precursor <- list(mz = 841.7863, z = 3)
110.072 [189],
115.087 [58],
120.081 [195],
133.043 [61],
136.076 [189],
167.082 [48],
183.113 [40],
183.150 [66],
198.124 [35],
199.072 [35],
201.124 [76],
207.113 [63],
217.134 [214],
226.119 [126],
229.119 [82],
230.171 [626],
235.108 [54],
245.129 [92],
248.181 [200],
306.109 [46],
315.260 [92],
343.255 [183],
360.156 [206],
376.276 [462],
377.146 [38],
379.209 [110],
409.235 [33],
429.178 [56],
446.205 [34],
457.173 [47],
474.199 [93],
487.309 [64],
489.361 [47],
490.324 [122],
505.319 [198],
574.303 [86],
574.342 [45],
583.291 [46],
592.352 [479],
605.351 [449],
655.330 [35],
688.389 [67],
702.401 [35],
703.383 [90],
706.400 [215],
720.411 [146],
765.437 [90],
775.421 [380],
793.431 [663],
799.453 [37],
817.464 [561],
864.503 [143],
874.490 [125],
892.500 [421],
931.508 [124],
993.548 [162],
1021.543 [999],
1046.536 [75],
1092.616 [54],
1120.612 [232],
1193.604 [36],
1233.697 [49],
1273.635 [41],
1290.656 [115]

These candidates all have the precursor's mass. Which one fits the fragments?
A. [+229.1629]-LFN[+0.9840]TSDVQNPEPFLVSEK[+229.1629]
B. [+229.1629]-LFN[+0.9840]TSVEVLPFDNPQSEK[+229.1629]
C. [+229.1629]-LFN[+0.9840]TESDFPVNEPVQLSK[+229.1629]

B, namely [+229.1629]-LFN[+0.9840]TSVEVLPFDNPQSEK[+229.1629]. How many b and y ions does each candidate match? 8 for A, 19 for B and 5 for C.

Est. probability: 0.99
Ions assigned: immonium F = 120.081, int PQ-CO = 198.124, int VE-CO = 201.124, int PF-CO = 217.134, int PQ = 226.119, int VE = 229.119, intact tag = 230.171, int PF = 245.129, a_1+ = 315.260, b_1+ = 343.255, int PFD = 360.156, y_1+ = 376.276, int FDN = 377.146, y_5++ = 409.235, int PFDN = 474.199, y_2-H2O+ = 487.309, b_2+ = 490.324, y_2+ = 505.319, y_3-H2O+ = 574.342, y_3+ = 592.352, b_3+ = 605.351, b_4-H2O+ = 688.389, y_4-H2O+ = 702.401, y_4-NH3+ = 703.383, b_4+ = 706.400, y_4+ = 720.411, a_5+ = 765.437, b_5-H2O+ = 775.421, b_5+ = 793.431, y_5-H2O+ = 799.453, y_5+ = 817.464, a_6+ = 864.503, b_6-H2O+ = 874.490, b_6+ = 892.500, y_6+ = 931.508, a_7+ = 993.548, b_7+ = 1021.543, y_7+ = 1046.536, a_8+ = 1092.616, b_8+ = 1120.612, y_8+ = 1193.604, b_9+ = 1233.697, y_9-NH3+ = 1273.635, y_9+ = 1290.656